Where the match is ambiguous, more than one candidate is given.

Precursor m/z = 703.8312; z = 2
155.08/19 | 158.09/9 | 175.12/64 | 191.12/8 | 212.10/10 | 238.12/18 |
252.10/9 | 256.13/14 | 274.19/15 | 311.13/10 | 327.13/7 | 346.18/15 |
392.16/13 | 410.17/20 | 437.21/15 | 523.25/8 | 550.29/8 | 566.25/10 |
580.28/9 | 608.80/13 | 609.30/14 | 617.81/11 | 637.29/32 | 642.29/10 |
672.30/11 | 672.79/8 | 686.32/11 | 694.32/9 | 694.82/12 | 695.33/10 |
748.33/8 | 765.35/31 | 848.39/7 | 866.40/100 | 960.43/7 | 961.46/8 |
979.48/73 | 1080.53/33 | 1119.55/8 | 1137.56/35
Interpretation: DGPGTLTQAEFDR, 0.99
Share of listed intensity explained: 79%; Bond coverage: 10 of 12; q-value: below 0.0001; Protein: Sulfite reductase, beta subunit (Hemoprotein with two 4Fe-4S domains) (cysI, Q1LJI7); Protein positions: 276-288
Fragment assignments:
* 175.12 = y1 +R
* 437.21 = y3 +FD
* 566.25 = y4 +E
* 637.29 = y5 +A
* 765.35 = y6 +Q
* 866.40 = y7 +T
* 979.48 = y8 +L
* 1080.53 = y9 +T
* 1137.56 = y10 +G
* 617.81 = y11^2+ +P
* 327.13 = b4
* 158.09 = y1-17
* 748.33 = y6-17
* 848.39 = y7-18
* 1119.55 = y10-18
* 608.80 = y11-18^2+
* 252.10 = b3-18
* 410.17 = b5-18
* 523.25 = b6-18
* 694.82 = parent-18^2+
* 155.08 = internal GP
* 212.10 = internal GPG
* 238.12 = internal PGT-18
* 256.13 = internal PGT
* 609.30 = y11-18^2+ isotope

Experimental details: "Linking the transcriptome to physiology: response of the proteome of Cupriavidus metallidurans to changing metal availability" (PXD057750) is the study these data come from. The sample comes from Cupriavidus metallidurans CH34. Ultrasonication, ultracentrifugation into soluble and membrane fractions, SP3 digestion with trypsin/Lys-C, C18 cleanup; 180 min nanoLC gradient, Orbitrap Exploris 480 with FAIMS, label-free. Recorded for this sample: medium: Tris-buffered mineral salt medium with sodium gluconate. The sample was digested using trypsin. For these measurements the instrument was Orbitrap Exploris 480 and fragmentation was done by HCD.